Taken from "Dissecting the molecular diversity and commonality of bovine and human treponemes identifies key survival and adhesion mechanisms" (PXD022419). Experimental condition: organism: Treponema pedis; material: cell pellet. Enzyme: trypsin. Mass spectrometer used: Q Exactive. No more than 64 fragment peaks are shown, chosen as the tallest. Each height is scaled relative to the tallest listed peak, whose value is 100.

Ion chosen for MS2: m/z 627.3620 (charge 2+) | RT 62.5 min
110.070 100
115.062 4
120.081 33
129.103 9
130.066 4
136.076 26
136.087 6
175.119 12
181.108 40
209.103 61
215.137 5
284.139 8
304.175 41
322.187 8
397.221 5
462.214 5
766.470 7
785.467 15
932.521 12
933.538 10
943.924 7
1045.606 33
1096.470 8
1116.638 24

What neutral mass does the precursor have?
Result 1252.709 Da; calc: (m/z − 1.00728) × 2.

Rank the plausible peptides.
  HALFPWLTLR (0.99)

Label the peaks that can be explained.
175.119 = y1 +R | 785.467 = y6 | 209.103 = b2 +HA | 322.187 = b3 +L | 304.175 = b3-H2O | 181.108 = a2 | 215.137 = internal LT | 284.139 = internal PW | 397.221 = internal PWL | 110.070 = Imm-H | 120.081 = Imm-F

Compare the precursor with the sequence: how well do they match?
Calc. m/z 627.3613, error +1.1 ppm.

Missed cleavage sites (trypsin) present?
None were missed.